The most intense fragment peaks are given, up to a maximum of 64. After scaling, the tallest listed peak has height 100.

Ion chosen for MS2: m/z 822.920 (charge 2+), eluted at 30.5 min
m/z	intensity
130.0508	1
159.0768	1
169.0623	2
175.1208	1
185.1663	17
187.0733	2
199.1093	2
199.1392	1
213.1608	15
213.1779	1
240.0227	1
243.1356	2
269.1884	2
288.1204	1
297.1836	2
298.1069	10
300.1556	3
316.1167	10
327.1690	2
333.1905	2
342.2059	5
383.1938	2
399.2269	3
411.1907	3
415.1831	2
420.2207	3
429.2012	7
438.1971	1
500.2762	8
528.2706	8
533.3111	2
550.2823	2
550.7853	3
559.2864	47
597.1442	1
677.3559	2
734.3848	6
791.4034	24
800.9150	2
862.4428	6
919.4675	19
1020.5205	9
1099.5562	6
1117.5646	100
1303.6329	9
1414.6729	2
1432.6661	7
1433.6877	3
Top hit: LVEGEPTGAGGGSLSASR
How sure: high
PTMs: none
Molecular formula: C67H113N21O27
Cleavages seen: 14 of 17
Source protein: PDZ domain-containing protein GIPC2 (GIPC2, Q8TF65)
Location: 19-36
Order taken from the database: L1-V2, G12-S13, A16-S17
Explained peaks:
ion	m/z
TG internal	159.0768
EG-H2O internal	169.0623
y1	175.1208
a2	185.1663
EG internal	187.0733
PT internal	199.1093
b2	213.1608
EGE-H2O internal	298.1069
EGE internal	316.1167
PTGA internal	327.1690
y3	333.1905
b3	342.2059
b4	399.2269
VEGE internal	415.1831
y4	420.2207
a5	500.2762
b5	528.2706
y5	533.3111
y13-H2O^2	550.2823
y13-H2O^2 isotope	550.7853
y13^2	559.2864
y7	677.3559
y8	734.3848
y9	791.4034
y10	862.4428
y11	919.4675
y12	1020.5205
y13-H2O	1099.5562
y13	1117.5646
y15	1303.6329
y16-H2O	1414.6729
y16	1432.6661

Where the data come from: The analysed material came from Homo sapiens. Fragmentation by HCD.